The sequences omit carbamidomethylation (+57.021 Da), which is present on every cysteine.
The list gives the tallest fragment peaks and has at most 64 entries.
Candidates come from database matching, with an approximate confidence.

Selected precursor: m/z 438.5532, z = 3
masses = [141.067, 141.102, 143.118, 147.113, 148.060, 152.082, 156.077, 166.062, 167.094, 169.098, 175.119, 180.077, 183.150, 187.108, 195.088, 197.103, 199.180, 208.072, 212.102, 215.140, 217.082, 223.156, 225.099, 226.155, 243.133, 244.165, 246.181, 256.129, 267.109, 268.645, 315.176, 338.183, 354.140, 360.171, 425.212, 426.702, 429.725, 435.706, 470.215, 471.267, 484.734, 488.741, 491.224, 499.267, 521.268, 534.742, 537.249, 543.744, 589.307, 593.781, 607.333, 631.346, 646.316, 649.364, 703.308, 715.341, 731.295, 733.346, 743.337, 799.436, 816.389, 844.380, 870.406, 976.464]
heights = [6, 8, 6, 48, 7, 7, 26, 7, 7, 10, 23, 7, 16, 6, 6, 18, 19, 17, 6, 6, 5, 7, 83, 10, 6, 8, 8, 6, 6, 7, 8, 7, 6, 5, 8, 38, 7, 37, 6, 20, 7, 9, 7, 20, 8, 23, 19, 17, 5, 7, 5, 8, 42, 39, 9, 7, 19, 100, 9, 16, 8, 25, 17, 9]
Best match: SHISENRDEVK (very high)
Modified residues: none | Chemical formula: C53H88N18O21 | Intensity explained: 22% | Cleavages seen: 6 of 10 | Precursor neutral mass: 1312.638 Da | Stretches of unproven order: S1-H2, E5-D8
Fragment matches:
147.113 → y1
246.181 → y2
976.464 → y8
488.741 → y8^2+
225.099 → b2
338.183 → b3
425.212 → b4
470.215 → b8^2+
534.742 → b9^2+
197.103 → a2

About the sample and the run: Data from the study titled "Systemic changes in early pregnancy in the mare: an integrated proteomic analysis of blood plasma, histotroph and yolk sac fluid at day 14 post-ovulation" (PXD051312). Organism of origin: Equus caballus. Digestion of the proteins employed trypsin. Peptide fragmentation: HCD.